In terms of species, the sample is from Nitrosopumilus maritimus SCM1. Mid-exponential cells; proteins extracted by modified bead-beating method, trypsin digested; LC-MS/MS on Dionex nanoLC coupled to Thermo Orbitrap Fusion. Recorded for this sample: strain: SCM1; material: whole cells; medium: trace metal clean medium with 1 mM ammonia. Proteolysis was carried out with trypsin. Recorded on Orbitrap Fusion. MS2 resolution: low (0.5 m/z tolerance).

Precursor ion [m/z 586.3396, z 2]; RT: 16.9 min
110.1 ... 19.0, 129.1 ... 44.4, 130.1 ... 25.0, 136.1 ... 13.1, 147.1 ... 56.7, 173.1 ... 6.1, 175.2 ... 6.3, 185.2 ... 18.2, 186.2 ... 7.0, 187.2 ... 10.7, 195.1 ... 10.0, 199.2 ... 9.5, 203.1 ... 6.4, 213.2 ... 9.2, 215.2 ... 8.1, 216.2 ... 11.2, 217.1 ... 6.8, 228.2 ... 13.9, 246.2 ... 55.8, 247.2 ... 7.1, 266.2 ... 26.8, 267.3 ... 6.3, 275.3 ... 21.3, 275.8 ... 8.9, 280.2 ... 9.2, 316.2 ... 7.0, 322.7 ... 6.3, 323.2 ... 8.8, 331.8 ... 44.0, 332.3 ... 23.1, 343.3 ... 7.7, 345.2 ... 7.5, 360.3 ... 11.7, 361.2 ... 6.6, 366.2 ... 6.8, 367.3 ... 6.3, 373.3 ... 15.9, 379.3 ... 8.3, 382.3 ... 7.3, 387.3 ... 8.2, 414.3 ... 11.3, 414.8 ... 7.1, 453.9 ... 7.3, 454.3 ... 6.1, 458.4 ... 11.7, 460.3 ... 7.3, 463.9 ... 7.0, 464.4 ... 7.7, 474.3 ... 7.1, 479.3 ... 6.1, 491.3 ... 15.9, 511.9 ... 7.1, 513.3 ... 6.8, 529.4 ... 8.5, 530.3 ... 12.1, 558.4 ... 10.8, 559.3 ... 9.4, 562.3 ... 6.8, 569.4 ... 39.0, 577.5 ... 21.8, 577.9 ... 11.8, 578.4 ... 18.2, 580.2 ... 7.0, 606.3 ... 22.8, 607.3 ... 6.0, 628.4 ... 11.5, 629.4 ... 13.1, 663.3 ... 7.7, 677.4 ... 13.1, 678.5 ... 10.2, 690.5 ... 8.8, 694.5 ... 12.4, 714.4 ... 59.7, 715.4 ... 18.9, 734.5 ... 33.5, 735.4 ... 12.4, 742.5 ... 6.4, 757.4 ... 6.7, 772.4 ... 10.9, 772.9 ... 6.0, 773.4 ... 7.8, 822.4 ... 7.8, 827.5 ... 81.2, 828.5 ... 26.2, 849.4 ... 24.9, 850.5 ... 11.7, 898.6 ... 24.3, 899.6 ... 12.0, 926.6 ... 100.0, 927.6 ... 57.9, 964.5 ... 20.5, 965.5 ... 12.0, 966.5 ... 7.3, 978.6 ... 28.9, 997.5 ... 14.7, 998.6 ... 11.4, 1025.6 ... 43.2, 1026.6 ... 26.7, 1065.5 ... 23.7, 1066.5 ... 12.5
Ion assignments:
- y1, 147.1
- y2, 246.2
- y3, 345.2
- y4, 458.4
- y6^2, 322.7
- y7, 757.4
- y7^2, 379.3
- b6, 714.4
- b7, 827.5
- b8, 926.6
- b9, 1025.6
- y2-H2O, 228.2
- a1, 129.1
- a3, 387.3
- a8, 898.6
- prec-H2O^2, 577.5
- b6 M+1, 715.4
- b7 M+1, 828.5
- b8 M+1, 927.6
- b9 M+1, 1026.6
Candidates:
1. REEIGELVVK (99%)
PTMs: none
Formula: C51H90N14O17
Theoretical neutral mass: 1170.6608 Da
Precursor error: +3.2 ppm
Intensity explained: 41%
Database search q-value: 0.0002
From protein: Carbamoyl-phosphate synthase L chain ATP-binding (Nmar_0273, A9A341)
Organism: Nitrosopumilus maritimus
Measured neutral mass: 1170.665 Da
Residues the ladder does not order: R1-E3, G5-E6